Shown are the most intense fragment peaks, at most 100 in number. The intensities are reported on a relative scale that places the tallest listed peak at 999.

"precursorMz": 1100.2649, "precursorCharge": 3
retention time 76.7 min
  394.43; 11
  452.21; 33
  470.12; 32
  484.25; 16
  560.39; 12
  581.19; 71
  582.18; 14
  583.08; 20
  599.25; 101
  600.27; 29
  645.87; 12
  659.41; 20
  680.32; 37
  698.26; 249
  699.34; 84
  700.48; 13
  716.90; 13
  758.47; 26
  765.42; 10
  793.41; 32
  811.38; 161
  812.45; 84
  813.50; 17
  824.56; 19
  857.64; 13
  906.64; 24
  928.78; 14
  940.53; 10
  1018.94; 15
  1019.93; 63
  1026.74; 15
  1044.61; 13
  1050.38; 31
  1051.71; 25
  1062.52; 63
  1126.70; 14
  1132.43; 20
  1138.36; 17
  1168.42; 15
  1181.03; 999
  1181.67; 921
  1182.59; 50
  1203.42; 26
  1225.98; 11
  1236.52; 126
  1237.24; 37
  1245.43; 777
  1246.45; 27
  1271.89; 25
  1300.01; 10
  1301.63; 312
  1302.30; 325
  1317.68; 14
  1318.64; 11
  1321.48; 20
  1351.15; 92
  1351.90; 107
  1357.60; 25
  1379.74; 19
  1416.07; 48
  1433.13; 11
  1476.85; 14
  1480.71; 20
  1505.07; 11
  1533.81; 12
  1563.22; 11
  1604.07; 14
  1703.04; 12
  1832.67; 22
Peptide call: (fo)-SPQEEVLQPLINLYGLLHGLQAVVVQQER
ID confidence: likely, 75%
Lower-ranked matches: S(fo)PQEEVLQPLINLYGLLHGLQAVVVQQER [long shot, 15%]
Taxon: Mus musculus
Neutral mass: 3297.773 Da
Labelled peaks (best match): 659.41 = y5, 758.47 = y6, 1181.03 = y21++, 1301.63 = y23++, 1351.15 = y24++, 470.12 = b4, 599.25 = b5, 698.26 = b6, 811.38 = b7, 1236.52 = y22-NH3++, 452.21 = b4-H2O, 581.19 = b5-H2O, 680.32 = b6-H2O, 793.41 = b7-H2O, 582.18 = b5-H2O M+1, 600.27 = b5 M+1, 699.34 = b6 M+1, 812.45 = b7 M+1

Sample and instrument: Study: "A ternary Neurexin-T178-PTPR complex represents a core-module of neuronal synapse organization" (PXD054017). Species in the dataset: Mus musculus and Rattus norvegicus. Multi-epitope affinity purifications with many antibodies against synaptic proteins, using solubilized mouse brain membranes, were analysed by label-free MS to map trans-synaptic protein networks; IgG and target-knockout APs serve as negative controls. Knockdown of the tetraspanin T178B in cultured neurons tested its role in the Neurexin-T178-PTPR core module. Recorded for this sample: material: brain membrane fraction; genotype: NRX3 knockout; treatment: affinity purification with anti-NRX3; method: Orbitrap Elite, CID top10. The sample was digested using trypsin. Tandem mass spectra were obtained by CID. Fragment masses are of low resolution, good to about 0.5 m/z.